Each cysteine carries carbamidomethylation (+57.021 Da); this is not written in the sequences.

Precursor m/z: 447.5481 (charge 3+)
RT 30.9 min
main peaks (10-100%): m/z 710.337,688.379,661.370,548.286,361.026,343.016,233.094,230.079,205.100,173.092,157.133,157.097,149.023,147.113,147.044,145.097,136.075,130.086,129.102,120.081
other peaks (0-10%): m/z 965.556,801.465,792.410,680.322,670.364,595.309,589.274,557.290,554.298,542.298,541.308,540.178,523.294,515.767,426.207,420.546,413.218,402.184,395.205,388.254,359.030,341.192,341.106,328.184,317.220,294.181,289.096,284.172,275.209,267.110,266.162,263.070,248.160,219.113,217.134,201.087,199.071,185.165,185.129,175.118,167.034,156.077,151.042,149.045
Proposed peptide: YM(+15.99)DNIFKEHK
Est. probability: 0.99
PTMs: oxidation on M2 | Molecular formula: C60H89N15O18S | Error: -0.4 ppm | Explained intensity: 38% | Bond coverage: 7 of 9 | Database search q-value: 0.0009 | Order not fixed by the main ion series: Y1-M2, D3-N4
What each peak is:
y1	147.11
y2	284.17
y3	413.22
y4	541.31
y5	688.38
y6	801.47
y8++	515.77
b4	540.18
y1-H2O	129.10
y1-NH3	130.09
y2-H2O	266.16
y3-H2O	395.21
y4-H2O	523.29
y5-H2O	670.36
immonium F	120.08
immonium Y	136.08

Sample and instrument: The proteins had been digested by trypsin. The peptides were measured on Q Exactive HF.